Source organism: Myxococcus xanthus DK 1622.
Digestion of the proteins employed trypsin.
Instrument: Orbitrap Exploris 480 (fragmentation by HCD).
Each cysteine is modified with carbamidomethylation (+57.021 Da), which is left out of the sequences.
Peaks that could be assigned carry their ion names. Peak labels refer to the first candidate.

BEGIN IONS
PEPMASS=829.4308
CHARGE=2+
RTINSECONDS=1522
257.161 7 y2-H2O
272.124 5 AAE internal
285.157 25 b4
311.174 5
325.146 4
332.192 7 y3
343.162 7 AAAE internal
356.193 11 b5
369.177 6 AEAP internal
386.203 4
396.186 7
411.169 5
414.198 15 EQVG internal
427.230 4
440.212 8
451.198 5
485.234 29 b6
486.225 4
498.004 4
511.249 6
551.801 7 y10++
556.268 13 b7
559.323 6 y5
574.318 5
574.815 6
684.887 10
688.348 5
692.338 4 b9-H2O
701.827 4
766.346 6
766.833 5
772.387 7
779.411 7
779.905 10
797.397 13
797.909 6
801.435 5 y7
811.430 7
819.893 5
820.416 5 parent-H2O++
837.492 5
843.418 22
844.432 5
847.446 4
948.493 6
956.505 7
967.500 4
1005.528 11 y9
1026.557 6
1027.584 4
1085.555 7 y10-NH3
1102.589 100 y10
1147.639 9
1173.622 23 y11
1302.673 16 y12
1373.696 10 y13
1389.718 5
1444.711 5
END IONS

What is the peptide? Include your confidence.
AAAAAEAPGFLEQVGQK
Confidence in the match: 99%

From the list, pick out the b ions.
b4, b5, b6 and b7.

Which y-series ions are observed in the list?
y3, y5, y7, y9, y10, y11, y12 and y13.

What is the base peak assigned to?
m/z 1102.589 is due to y10, that is, the last 10 residues (PGFLEQVGQK), charge 1+.

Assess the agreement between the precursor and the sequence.
The expected m/z is 829.4308, making the error -0.1 ppm.